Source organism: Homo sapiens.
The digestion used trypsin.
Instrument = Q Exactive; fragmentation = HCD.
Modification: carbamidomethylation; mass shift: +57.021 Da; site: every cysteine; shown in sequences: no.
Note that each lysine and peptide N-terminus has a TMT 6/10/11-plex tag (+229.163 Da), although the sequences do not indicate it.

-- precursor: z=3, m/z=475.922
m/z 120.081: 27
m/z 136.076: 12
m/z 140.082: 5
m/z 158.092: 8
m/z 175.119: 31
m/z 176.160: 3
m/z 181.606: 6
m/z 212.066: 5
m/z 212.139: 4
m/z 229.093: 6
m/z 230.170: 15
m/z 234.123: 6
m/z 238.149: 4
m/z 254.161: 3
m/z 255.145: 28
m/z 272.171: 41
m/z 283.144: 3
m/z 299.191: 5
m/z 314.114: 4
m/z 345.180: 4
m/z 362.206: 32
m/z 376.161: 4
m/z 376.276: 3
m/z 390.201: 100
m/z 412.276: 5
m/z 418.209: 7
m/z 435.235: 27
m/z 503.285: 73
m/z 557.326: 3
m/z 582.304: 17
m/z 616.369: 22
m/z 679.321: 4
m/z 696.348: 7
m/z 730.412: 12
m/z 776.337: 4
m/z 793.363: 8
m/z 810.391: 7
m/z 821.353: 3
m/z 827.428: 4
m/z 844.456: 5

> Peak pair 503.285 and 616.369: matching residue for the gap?
The residue matching the gap of 113.084 is leucine or isoleucine (L/I), residue mass 113.084.

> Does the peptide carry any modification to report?
No modifications to list.

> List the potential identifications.
* CLLNNFYPR, 99%

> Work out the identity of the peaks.
imm F 120.081 | imm Y 136.076 | y1-NH3 158.092 | y1 175.119 | NN internal 229.093 | whole tag 230.170 | y2-H2O 254.161 | y2-NH3 255.145 | y2 272.171 | y4-NH3++ 283.144 | a1 362.206 | NNF internal 376.161 | b1 390.201 | y3-NH3 418.209 | y3 435.235 | b2 503.285 | y4 582.304 | b3 616.369 | y5-NH3 679.321 | y5 696.348 | b4 730.412 | y6-NH3 793.363 | y6 810.391 | b5-NH3 827.428 | b5 844.456

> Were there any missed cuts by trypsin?
Missed sites: 0.

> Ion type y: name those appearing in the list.
y1, y2, y3, y4, y5 and y6.